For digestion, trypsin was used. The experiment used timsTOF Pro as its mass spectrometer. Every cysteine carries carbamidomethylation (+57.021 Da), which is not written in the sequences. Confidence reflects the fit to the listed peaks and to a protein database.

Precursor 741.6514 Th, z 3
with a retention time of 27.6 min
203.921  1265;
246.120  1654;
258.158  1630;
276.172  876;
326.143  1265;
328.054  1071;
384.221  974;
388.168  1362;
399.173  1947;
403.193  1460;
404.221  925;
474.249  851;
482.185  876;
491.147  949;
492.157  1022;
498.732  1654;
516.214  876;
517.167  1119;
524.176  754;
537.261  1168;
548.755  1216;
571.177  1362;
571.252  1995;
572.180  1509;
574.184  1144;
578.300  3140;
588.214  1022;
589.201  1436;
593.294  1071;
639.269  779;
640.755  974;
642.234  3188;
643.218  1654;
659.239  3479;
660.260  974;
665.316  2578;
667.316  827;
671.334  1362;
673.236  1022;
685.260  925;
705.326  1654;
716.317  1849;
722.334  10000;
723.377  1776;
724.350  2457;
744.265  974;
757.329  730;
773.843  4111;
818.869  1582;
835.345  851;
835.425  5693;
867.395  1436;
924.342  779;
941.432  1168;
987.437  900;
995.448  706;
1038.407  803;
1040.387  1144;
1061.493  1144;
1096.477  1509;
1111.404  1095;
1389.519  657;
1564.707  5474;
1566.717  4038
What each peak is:
404.221 y3
578.300 y5
665.316 y6
722.334 y7
835.425 y8
995.448 y9
1096.477 y10
548.755 y10++
1564.707 y16
491.147 b4
588.214 b5
659.239 b6
258.158 y2-H2O
705.326 y7-NH3
773.843 y16-H2O++
571.177 b5-NH3
924.342 b9-H2O
1038.407 b11-H2O
Candidate sequences:
#1 TCDNPAPEGGGATCLGSSSQTR: 90%
Modified residues: only the fixed ones
Elemental formula: C85H139N29O37S2
Precursor mass error: -0.2 ppm
Matched intensity: 44%
Bonds covered: 10 of 21
Measured neutral mass: 2221.932 Da
Stretches of unproven order: T1-N4, P7-A12, Q20-R22